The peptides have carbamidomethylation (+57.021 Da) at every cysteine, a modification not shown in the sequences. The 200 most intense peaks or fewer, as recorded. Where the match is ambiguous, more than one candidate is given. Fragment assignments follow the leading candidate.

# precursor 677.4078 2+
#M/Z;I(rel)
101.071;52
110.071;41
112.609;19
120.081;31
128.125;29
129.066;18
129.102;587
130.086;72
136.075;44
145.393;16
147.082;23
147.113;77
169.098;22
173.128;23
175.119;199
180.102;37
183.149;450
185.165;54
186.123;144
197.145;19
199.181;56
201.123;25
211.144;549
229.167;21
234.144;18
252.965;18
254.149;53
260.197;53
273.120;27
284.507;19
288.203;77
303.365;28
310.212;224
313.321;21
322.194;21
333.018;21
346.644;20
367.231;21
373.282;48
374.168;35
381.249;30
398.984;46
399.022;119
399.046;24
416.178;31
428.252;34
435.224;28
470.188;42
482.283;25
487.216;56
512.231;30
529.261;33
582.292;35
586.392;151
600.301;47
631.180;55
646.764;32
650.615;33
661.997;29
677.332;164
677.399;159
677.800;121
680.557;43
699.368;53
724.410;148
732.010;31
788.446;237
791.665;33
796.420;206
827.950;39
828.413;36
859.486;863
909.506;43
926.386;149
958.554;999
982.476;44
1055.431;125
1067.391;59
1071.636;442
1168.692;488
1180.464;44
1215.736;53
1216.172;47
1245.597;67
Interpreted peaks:
147.113	y1
260.197	y2
373.282	y3
586.392	y5
788.446	y7
859.486	y8
958.554	y9
1071.636	y10
1168.692	y11
186.123	b2
129.102	y1-H2O
130.086	y1-NH3
169.098	b2-NH3
183.149	int PL-CO
211.144	int PL
310.212	int PLV
381.249	int PLVA
416.178	int SDNV
Potential peptides:
1. GKPLVASDNVLIK - firm, 99%
Mods: none
Calculated monoisotopic mass: 1352.8028 Da
Intensity explained: 62%
Backbone bonds with an ion: 9 of 12
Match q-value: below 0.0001
Order not fixed by the main ion series: G1-K2, S7-D8, N9-V10

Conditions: This sample is of Schistosoma mansoni origin. Sample details: material: esophageal fragment of adult worm; time: adult, 45 days after mouse infection. The digest was prepared with trypsin. Acquired on Q Exactive HF.